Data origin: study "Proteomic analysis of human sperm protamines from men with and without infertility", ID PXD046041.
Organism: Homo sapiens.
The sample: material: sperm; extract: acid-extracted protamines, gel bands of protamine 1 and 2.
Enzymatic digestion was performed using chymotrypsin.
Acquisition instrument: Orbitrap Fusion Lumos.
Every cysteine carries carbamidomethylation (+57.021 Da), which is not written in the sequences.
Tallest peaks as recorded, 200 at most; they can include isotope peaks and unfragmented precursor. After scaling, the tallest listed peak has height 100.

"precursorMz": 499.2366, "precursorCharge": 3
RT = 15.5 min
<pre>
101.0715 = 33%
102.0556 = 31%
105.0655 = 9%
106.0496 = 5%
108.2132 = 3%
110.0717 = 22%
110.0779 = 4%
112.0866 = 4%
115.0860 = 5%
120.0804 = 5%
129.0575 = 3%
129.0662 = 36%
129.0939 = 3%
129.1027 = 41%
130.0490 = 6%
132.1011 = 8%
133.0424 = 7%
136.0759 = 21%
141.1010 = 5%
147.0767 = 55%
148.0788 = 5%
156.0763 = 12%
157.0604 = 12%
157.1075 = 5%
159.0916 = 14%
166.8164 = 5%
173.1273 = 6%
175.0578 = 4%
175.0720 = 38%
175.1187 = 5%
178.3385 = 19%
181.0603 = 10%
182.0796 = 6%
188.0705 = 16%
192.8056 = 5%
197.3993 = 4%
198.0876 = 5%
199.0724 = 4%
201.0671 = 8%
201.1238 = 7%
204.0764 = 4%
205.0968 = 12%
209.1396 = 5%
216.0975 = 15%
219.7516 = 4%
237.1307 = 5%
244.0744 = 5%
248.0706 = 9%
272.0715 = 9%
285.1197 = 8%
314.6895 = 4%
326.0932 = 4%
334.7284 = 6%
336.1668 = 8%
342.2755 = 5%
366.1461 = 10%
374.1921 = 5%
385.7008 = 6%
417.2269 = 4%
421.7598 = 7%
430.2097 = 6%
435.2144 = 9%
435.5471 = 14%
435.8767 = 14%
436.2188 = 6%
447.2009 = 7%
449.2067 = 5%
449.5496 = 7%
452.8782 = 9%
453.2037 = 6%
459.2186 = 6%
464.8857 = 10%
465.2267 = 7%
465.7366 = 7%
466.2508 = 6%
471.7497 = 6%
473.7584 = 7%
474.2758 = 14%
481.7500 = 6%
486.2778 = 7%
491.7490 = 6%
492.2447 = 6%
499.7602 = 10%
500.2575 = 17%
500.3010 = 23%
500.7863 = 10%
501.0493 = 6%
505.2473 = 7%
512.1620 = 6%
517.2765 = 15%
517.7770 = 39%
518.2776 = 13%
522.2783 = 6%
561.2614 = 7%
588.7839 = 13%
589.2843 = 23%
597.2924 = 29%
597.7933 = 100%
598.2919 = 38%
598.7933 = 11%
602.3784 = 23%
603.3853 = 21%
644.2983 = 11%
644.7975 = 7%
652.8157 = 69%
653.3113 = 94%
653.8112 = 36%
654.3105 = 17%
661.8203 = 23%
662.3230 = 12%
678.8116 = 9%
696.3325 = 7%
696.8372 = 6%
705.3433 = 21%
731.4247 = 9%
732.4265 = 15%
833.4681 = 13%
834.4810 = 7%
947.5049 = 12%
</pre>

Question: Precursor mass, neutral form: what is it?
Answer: It comes to 1494.688 Da, via (m/z − 1.00728) × 3.

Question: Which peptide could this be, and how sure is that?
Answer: SSQCSNTEKRLW (99%)

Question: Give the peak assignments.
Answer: 101.0715 [imm Q]; 102.0556 [imm E]; 112.0866 [imm R-NH3]; 133.0424 [imm C(cam)]; 147.0767 [a2]; 148.0788 [a2 isotope]; 157.0604 [b2-H2O]; 159.0916 [imm W]; 175.0720 [b2]; 205.0968 [y1]; 285.1197 [b3-H2O]; 473.7584 [y7 2+]; 474.2758 [y3]; 517.2765 [y8 2+]; 588.7839 [y9-NH3 2+]; 597.2924 [y9 2+]; 602.3784 [y4]; 652.8157 [y10-NH3 2+]; 653.3113 [y10-NH3 2+ isotope]; 653.8112 [y10-NH3 2+ 2nd isotope]; 654.3105 [y10-NH3 2+ 3rd isotope]; 696.3325 [y11-NH3 2+]; 696.8372 [y11-NH3 2+ isotope]; 731.4247 [y5]

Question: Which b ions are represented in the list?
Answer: b2.

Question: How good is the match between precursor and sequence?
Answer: Since the calculated m/z is 499.2368, the error works out to -0.4 ppm.

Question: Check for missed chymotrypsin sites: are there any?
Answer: Missed after L11; count 1.